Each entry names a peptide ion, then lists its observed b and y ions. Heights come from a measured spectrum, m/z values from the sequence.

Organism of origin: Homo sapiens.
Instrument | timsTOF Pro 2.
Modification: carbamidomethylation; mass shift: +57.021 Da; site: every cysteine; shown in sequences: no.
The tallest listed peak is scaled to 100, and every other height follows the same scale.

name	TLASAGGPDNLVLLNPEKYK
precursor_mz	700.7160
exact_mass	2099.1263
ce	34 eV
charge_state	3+
ProductMz,Height,label
215.139,26,b2+
284.160,12,y4++
286.176,10,b3+
373.208,20,b4+
438.271,13,y3+
444.245,11,b5+
446.250,15,y7++
502.792,21,y8++
552.327,16,y9++
567.314,11,y4+
664.366,19,y5+
771.930,26,y13++
778.409,30,y6+
800.441,27,y14++
828.951,64,y15++
864.470,29,y16++
884.411,6,b10+
891.493,17,y7+
907.986,33,y17++
943.505,100,y18++
997.495,8,b11+
1000.047,17,y19++
1004.578,14,y8+
1103.646,5,y9+
1216.730,2,y10+

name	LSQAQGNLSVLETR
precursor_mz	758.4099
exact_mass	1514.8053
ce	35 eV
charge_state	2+
ProductMz,Height,label
276.167,49,y2+
329.182,35,b3+
400.219,21,b4+
405.209,56,y3+
518.293,27,y4+
528.278,25,b5+
585.299,17,b6+
617.362,17,y5+
699.342,32,b7+
704.394,43,y6+
812.426,38,b8+
817.478,19,y7+
899.458,22,b9+
931.521,31,y8+
988.542,100,y9+
998.527,19,b10+
1111.611,19,b11+
1116.601,22,y10+
1187.638,18,y11+
1240.653,32,b12+

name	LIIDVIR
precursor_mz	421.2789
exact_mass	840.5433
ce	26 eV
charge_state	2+
ProductMz,Height,label
227.175,6,b2+
288.203,1,y2+
340.259,6,b3+
387.271,11,y3+
455.286,5,b4+
502.298,38,y4+
554.355,3,b5+
615.382,100,y5+
728.466,25,y6+